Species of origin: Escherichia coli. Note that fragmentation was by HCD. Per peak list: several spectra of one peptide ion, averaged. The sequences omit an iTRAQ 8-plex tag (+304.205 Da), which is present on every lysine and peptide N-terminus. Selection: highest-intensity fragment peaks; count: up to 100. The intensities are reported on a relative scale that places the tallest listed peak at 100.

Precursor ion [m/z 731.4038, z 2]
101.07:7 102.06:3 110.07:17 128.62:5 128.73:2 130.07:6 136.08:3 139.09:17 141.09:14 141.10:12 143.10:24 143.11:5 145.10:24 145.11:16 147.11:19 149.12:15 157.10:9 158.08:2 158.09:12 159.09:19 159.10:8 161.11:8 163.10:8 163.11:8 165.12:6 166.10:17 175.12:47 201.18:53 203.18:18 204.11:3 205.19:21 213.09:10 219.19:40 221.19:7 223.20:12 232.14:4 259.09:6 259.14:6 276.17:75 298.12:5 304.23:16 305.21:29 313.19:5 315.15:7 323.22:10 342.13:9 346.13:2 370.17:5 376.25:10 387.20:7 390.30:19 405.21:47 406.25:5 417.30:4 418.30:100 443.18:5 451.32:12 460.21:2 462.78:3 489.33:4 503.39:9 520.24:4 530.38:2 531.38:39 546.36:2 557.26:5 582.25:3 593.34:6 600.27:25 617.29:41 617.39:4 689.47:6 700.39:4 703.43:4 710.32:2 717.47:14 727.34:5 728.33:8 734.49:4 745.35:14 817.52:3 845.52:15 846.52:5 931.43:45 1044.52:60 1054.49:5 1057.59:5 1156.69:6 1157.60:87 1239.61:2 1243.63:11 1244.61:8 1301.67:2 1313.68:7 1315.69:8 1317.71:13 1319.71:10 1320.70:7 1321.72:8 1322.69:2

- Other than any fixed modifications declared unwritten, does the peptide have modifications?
  Modifications to report: none.

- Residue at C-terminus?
  Arginine, R.

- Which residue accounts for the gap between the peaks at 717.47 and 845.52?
  The observed gap, 128.05, agrees with the residue mass of glutamine (Q), 128.06.

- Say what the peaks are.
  [(175.12, "y1"), (276.17, "y2"), (405.21, "y3"), (520.24, "y4"), (617.29, "y5"), (745.35, "y6"), (931.43, "y7"), (1044.52, "y8"), (418.30, "b1"), (531.38, "b2"), (717.47, "b3"), (845.52, "b4"), (158.09, "y1-NH3"), (259.14, "y2-NH3"), (387.20, "y3-H2O"), (600.27, "y5-NH3"), (727.34, "y6-H2O"), (728.33, "y6-NH3"), (390.30, "a1"), (503.39, "a2"), (689.47, "a3"), (817.52, "a4"), (213.09, "int. PD"), (315.15, "int. WQ"), (342.13, "int. PDE"), (346.13, "int. DET"), (443.18, "int. PDET"), (101.07, "immonium Q"), (102.06, "immonium E"), (159.09, "immonium W"), (305.21, "cleaved tag"), (846.52, "b4 isotope")]

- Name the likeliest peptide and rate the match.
  LLWQPDETR 99%

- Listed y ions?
  y1, y2, y3, y4, y5, y6, y7 and y8.

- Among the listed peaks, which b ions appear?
  b1, b2, b3 and b4.

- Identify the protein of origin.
  Undecaprenyl phosphate-alpha-4-amino-4-deoxy-L-arabinose arabinosyl transferase (arnT, P76473), residues 26 to 34.

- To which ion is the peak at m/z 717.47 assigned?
  m/z: 717.47 | Ion: b3 | Description: the first 3 residues (LLW), charge 1+